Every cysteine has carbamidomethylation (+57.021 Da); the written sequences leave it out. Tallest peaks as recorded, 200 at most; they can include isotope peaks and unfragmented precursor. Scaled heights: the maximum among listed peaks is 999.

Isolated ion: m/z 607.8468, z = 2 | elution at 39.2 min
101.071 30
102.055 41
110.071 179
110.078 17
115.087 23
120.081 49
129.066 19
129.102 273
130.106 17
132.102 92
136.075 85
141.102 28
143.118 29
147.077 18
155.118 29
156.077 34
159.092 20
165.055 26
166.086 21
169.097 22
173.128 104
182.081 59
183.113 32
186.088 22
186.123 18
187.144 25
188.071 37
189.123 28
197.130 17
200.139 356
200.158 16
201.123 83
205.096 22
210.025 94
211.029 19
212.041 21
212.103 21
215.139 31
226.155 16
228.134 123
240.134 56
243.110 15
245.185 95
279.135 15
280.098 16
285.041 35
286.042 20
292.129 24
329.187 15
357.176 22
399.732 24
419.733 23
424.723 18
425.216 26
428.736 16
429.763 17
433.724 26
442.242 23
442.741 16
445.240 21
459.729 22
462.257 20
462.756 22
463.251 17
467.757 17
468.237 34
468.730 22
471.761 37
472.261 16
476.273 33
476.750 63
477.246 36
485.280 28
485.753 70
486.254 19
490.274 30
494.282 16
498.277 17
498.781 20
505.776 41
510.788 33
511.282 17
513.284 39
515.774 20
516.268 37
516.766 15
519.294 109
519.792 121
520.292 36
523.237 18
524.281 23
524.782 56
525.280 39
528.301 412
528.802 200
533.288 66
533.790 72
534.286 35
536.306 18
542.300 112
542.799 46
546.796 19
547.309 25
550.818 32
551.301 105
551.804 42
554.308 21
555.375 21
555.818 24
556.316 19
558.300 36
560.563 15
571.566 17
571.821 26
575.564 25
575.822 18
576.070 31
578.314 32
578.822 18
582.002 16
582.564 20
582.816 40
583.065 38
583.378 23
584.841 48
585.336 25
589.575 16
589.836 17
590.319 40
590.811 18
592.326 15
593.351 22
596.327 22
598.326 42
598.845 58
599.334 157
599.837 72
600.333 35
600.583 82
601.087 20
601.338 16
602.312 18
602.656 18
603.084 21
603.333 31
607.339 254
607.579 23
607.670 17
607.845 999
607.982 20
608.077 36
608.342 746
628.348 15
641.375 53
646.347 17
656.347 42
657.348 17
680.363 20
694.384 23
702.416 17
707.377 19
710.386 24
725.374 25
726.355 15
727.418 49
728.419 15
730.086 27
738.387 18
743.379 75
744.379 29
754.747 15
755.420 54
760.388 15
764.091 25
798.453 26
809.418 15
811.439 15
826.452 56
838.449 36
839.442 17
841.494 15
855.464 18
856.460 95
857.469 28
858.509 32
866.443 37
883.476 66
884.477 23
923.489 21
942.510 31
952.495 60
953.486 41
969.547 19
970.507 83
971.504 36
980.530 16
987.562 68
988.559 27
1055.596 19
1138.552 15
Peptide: NLERKNAGSLL
Certainty: secure, 99%
Alternatives: none close
Modified residues: none
Calculated monoisotopic mass: 1213.6779 Da
Error: +1.0 ppm
Cleavage: one end was not made by the enzyme
Residues whose order the peaks leave open: none
Fragment matches:
607.85,p^2+
608.34,p^2+ 13C
200.14,a2
599.33,p-NH3^2+
228.13,b2
542.30,b10^2+
245.19,y2
132.10,y1
970.51,b9
599.84,p-NH3^2+ 13C
533.79,b10-NH3^2+
485.75,b9^2+
987.56,y9
883.48,b8
533.29,b10-H2O^2+
476.75,b9-H2O^2+
952.50,b9-H2O
598.85,p-H2O^2+
826.45,b7
755.42,b6
641.38,b5
727.42,a6
542.80,b10^2+ 13C
953.49,b9-NH3
102.06,Imm-E
513.28,b4
866.44,b8-NH3
971.50,b9 13C
600.33,p-NH3^2+ 13C2
534.29,b10-NH3^2+ 13C
858.51,y8
550.82,y10^2+
942.51,a9
485.28,y9-H2O^2+
988.56,y9 13C
433.72,b8-NH3^2+
798.45,a7
442.24,b8^2+
884.48,b8 13C
357.18,b3
969.55,y9-H2O
486.25,b9^2+ 13C
738.39,b6-NH3
702.42,y7
429.76,y8^2+
494.28,y9^2+
442.74,b8^2+ 13C
809.42,b7-NH3
243.11,NAG internal
841.49,y8-NH3
329.19,a3
728.42,a6 13C

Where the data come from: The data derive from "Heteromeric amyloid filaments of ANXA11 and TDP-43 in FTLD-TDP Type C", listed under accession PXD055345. The sample derives from Homo sapiens. Recorded for this sample: material: prefrontal cortex, sarkosyl-insoluble filament extract; clinical group: FTLD-TDP type C; extract: sarkosyl-insoluble, chymotrypsin digest; fraction: 3. The digestion used chymotrypsin. The mass spectrometer used was Q Exactive Plus, with HCD as the fragmentation method.